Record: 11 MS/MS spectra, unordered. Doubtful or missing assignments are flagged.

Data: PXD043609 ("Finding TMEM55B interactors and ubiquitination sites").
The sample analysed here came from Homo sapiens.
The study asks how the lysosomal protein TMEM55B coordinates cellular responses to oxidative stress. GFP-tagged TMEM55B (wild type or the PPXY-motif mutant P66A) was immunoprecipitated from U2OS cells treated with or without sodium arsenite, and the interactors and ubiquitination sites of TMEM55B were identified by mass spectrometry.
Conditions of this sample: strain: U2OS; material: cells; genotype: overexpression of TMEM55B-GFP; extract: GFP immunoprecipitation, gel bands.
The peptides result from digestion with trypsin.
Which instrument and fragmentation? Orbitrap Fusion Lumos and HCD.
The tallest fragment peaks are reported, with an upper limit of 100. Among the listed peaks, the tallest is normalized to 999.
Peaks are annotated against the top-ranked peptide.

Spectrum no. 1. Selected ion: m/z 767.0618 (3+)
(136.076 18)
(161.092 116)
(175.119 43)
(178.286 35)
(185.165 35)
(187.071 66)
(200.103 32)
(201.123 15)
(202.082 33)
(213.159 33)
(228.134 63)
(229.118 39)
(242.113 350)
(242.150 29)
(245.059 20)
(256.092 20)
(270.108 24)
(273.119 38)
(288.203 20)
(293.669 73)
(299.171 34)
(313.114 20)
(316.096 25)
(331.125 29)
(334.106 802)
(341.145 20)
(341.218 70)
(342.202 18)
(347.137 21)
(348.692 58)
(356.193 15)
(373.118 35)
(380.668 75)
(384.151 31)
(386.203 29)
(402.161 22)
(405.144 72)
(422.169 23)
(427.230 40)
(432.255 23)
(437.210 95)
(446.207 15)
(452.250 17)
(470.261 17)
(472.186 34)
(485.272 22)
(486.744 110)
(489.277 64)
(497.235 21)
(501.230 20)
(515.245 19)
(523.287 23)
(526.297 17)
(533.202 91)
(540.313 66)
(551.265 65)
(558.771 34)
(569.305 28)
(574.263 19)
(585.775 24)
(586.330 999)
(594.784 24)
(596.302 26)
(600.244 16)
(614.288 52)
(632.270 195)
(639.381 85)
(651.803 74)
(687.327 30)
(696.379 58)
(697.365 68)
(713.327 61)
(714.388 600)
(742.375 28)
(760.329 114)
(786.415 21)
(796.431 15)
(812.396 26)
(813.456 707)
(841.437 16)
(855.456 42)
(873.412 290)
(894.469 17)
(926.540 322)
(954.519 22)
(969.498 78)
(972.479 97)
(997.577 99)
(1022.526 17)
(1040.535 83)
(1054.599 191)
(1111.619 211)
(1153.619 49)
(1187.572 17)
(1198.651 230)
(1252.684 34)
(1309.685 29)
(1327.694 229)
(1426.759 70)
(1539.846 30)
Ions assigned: no ion series assigned
Peptide: none found
Precursor neutral mass: 2298.164 Da

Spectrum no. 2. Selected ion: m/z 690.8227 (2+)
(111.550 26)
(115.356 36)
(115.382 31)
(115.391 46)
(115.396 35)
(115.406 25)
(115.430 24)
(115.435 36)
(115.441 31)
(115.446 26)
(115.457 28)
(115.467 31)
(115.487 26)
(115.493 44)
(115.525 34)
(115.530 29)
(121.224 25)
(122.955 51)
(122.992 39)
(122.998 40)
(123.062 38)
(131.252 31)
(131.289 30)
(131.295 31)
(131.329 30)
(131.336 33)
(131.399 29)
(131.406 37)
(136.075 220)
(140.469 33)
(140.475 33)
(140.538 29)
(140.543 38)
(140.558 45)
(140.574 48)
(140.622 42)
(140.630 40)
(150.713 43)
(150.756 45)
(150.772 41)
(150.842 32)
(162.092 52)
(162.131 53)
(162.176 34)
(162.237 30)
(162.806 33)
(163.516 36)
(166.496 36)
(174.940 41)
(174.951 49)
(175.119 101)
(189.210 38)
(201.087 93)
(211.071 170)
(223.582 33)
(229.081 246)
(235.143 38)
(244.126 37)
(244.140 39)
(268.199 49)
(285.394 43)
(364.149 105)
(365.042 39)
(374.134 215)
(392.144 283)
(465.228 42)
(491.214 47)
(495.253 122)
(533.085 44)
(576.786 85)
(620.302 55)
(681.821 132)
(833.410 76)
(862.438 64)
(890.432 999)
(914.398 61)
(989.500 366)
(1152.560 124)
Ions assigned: no ion series assigned
Peptide: no reliable match
Precursor neutral mass: 1379.631 Da

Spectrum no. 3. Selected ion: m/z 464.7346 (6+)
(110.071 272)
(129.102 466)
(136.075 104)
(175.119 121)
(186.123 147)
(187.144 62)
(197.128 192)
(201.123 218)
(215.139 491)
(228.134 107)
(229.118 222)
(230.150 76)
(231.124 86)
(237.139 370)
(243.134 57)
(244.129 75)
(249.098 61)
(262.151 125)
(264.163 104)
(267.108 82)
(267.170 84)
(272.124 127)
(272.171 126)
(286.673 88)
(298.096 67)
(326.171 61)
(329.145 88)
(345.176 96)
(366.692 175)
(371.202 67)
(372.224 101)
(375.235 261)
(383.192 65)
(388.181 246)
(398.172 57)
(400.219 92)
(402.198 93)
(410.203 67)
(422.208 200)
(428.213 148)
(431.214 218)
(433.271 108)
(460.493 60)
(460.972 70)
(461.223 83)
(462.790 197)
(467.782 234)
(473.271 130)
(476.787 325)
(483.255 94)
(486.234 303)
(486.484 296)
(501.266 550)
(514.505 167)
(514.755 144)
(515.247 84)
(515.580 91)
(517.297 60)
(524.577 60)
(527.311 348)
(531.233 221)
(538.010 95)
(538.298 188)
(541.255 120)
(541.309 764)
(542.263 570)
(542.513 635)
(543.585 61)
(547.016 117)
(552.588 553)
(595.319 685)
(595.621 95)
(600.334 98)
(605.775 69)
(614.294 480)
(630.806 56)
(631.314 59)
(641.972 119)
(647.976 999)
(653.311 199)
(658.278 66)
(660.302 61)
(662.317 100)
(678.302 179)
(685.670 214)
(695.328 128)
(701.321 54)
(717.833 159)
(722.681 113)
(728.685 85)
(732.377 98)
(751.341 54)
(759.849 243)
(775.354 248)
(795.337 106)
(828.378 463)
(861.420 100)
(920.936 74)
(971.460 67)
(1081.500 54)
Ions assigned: no ion series assigned
Peptide: unknown
Precursor neutral mass: 2782.364 Da

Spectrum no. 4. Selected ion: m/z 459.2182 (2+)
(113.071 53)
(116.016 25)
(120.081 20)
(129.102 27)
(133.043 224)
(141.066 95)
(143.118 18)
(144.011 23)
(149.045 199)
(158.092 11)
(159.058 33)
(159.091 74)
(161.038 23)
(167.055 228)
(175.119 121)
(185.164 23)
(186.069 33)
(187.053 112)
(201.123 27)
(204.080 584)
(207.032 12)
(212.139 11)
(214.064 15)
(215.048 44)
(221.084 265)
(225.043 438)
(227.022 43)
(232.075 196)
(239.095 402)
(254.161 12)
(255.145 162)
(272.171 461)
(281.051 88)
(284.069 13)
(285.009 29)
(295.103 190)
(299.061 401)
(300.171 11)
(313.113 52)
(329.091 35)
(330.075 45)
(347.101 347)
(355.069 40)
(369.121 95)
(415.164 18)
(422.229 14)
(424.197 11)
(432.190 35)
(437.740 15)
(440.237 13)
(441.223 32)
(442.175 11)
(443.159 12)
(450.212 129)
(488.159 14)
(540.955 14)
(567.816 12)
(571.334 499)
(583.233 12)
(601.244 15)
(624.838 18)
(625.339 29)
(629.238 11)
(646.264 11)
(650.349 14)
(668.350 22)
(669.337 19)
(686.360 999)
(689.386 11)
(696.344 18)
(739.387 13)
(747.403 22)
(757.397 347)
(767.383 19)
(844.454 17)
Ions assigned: no ion series assigned
Peptide: no peptide assigned
Precursor neutral mass: 916.422 Da

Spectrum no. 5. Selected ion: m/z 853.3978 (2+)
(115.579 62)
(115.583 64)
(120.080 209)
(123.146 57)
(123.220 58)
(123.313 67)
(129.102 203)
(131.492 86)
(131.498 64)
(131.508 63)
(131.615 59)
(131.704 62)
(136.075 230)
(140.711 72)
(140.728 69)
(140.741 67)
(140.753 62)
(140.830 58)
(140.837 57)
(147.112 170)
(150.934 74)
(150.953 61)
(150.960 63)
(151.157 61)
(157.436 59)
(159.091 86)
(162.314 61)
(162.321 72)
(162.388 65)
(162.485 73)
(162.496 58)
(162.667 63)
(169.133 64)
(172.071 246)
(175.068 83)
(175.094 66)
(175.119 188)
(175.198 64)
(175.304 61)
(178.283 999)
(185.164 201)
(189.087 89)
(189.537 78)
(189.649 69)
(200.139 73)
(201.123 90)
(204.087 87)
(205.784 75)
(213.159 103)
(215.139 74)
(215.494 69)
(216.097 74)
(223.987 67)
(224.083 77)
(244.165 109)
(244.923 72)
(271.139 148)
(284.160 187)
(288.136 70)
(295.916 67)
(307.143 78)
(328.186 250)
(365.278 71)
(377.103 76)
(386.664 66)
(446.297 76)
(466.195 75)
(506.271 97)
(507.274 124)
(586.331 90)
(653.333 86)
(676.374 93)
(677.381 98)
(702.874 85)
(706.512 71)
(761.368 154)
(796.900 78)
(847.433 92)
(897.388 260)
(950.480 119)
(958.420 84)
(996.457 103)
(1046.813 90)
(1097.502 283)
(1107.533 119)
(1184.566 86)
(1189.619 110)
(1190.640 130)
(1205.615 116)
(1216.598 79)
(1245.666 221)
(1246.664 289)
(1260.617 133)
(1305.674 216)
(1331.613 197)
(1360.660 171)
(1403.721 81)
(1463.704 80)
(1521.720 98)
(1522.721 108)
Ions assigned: 175.119 y1 +R | 897.388 y8 | 996.457 y9 +V | 1097.502 y10 +T | 1331.613 y12 +SF | 175.068 b2 +SS | 120.080 imm(F)
Peptide: SSSLSFTVFDMSGQGR
Reliability: moderate, 80%
Other contenders: n/a
Precursor neutral mass: 1704.781 Da

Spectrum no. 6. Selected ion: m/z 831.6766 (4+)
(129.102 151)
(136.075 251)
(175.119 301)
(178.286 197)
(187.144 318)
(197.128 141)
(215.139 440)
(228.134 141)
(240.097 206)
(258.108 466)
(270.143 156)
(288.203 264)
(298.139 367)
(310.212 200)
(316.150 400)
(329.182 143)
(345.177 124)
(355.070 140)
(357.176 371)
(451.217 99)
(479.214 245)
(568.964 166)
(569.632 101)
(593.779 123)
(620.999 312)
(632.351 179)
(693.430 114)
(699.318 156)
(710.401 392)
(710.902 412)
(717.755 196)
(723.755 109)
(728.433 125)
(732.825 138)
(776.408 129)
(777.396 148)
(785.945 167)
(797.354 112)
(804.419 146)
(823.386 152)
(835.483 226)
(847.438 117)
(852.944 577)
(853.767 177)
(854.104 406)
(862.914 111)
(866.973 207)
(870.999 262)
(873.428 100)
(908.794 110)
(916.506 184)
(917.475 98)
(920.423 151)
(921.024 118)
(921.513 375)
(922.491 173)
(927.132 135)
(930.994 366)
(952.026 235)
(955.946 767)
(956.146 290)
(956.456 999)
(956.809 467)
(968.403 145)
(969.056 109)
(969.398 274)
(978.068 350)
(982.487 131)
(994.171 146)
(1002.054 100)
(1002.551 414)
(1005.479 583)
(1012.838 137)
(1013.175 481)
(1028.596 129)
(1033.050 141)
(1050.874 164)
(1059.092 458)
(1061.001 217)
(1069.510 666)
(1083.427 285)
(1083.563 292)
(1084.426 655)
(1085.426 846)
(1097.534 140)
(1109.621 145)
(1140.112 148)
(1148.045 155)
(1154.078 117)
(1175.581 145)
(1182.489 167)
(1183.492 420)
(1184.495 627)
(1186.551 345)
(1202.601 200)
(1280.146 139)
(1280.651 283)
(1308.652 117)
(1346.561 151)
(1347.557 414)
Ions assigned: 175.119 y1 +R | 288.203 y2 +L | 1109.621 y10 | 632.351 y12²⁺ +PG | 804.419 y16²⁺ | 852.944 y17²⁺ +P | 568.964 y17³⁺ | 1012.838 b30³⁺ | 1148.045 b23-NH3²⁺ | 136.075 imm(Y) | 1013.175 b30³⁺ iso1
Peptide: RSSLGLSGYPLTEEEPGTGEPGPGGPYPRPLR
Reliability: low, 45%
Other contenders: n/a
Precursor neutral mass: 3322.677 Da

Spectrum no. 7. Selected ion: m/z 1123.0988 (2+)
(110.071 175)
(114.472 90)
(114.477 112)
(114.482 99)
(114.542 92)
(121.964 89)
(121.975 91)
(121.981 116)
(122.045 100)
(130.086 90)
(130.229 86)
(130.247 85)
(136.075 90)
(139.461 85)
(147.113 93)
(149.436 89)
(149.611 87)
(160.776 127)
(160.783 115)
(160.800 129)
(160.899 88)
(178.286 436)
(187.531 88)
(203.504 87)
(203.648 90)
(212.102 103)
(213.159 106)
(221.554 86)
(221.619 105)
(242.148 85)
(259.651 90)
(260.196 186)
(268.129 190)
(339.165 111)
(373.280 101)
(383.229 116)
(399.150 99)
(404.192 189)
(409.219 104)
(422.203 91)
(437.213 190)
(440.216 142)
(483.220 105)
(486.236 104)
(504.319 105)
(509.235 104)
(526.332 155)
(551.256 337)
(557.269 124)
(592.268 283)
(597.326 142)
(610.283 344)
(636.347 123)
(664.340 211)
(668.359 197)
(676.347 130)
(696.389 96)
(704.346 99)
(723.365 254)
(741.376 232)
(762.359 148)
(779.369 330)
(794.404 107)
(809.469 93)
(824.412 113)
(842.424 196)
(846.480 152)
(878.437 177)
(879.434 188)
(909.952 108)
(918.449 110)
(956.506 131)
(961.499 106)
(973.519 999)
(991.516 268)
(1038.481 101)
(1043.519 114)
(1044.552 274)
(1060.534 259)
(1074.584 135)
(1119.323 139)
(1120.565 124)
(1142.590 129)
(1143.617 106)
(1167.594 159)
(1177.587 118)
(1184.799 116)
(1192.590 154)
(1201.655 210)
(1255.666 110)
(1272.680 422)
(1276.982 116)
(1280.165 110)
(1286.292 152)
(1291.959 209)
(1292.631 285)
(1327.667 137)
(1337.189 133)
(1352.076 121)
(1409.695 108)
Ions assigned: 973.519 y10 | 1044.552 y11 +A | 213.159 b2 +VL | 696.389 b7 | 809.469 b8 +L | 1201.655 b12 | 1272.680 b13 +A | 136.075 imm(Y)
Peptide: VLPTSPTLASYAAPGPSTSTITI
Reliability: low, 60%
Other contenders: n/a
Precursor neutral mass: 2244.183 Da

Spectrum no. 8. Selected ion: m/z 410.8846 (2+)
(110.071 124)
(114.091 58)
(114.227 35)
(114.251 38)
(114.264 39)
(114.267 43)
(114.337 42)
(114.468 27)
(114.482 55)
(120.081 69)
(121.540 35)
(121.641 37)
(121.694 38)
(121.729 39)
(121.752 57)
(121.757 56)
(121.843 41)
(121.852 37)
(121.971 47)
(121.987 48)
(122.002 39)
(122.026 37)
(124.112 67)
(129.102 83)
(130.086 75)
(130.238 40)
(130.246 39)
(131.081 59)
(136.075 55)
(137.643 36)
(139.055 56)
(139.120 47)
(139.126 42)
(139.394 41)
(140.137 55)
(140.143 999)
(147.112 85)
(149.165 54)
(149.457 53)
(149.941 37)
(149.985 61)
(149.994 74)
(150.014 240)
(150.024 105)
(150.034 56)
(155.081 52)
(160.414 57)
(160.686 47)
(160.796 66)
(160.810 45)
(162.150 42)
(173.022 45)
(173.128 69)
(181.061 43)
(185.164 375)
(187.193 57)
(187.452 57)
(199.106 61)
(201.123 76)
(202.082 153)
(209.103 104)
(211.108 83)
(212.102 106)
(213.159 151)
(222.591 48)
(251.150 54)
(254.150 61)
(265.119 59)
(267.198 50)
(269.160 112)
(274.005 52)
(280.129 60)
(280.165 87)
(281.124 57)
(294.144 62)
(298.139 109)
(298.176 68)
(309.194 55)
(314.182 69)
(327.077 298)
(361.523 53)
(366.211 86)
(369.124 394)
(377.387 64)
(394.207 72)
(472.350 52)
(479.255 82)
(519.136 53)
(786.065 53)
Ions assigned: no ion series assigned
Peptide: unassigned
Precursor neutral mass: 819.755 Da

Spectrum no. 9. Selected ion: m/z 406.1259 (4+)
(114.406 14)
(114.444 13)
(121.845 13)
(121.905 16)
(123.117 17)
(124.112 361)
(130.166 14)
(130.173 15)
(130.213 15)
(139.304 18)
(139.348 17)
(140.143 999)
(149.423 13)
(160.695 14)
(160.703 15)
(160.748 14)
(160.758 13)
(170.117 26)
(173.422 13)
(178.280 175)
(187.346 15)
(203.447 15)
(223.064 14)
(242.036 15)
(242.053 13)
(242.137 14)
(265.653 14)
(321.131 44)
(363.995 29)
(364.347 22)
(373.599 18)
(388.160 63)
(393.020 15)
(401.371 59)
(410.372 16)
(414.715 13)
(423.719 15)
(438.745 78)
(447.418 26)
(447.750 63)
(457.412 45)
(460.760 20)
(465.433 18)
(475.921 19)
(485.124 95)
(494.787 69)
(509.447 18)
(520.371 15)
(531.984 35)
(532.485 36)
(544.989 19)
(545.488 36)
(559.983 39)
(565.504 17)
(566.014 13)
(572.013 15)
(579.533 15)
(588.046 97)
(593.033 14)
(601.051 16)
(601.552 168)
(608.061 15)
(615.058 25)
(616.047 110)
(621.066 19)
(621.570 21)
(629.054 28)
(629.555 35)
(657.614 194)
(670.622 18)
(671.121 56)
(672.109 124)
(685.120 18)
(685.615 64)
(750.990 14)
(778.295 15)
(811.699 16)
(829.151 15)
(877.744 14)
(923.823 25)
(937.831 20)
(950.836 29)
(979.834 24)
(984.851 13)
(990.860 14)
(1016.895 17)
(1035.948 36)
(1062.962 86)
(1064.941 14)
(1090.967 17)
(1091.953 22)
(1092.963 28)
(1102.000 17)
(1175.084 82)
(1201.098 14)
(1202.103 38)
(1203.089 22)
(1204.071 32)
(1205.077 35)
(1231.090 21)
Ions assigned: no ion series assigned
Peptide: unassigned
Precursor neutral mass: 1620.474 Da

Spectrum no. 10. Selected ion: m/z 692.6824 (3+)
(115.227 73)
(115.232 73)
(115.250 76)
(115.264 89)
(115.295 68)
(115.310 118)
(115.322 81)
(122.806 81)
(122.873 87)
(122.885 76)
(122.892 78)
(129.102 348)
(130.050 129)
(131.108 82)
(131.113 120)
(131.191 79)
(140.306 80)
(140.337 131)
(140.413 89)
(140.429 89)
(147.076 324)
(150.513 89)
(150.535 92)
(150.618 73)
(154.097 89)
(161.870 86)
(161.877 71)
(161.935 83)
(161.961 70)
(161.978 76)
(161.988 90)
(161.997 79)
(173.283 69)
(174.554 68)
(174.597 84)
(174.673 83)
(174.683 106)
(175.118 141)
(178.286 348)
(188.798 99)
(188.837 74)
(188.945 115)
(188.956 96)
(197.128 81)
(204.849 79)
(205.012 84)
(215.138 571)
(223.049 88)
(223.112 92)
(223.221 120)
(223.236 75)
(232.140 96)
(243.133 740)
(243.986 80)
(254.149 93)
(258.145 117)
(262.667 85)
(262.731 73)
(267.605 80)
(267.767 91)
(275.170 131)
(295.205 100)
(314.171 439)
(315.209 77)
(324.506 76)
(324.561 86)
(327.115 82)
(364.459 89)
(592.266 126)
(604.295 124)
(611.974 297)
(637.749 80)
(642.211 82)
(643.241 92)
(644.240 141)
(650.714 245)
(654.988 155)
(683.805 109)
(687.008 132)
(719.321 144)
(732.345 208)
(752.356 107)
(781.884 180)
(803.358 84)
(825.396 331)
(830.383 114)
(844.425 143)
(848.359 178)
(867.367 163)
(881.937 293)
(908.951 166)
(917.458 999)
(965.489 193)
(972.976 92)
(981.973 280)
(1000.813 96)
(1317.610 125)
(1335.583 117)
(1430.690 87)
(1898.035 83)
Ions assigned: no ion series assigned
Peptide: unassigned
Precursor neutral mass: 2075.025 Da

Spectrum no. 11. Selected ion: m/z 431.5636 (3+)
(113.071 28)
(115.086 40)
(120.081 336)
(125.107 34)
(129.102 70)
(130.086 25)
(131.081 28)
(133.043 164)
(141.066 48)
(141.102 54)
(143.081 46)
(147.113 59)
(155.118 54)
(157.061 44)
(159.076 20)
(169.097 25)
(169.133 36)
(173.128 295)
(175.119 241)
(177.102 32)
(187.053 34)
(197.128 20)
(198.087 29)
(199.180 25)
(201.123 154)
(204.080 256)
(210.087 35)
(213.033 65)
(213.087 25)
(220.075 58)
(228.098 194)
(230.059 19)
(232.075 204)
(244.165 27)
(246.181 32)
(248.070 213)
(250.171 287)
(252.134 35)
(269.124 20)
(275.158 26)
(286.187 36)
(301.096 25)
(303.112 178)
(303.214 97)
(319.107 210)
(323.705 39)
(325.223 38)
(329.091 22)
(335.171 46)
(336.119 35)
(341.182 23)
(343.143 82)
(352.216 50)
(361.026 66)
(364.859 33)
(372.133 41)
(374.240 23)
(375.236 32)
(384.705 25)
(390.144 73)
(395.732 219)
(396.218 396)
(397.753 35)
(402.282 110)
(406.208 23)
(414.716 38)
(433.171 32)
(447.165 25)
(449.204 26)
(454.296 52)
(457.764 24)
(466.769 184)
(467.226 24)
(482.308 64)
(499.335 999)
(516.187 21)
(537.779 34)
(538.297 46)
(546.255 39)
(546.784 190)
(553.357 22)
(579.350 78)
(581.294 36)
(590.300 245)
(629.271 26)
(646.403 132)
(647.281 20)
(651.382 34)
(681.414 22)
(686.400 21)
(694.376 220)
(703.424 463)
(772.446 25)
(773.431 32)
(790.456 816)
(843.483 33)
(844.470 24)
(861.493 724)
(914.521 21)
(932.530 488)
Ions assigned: no ion series assigned
Peptide: no reliable match
Precursor neutral mass: 1291.669 Da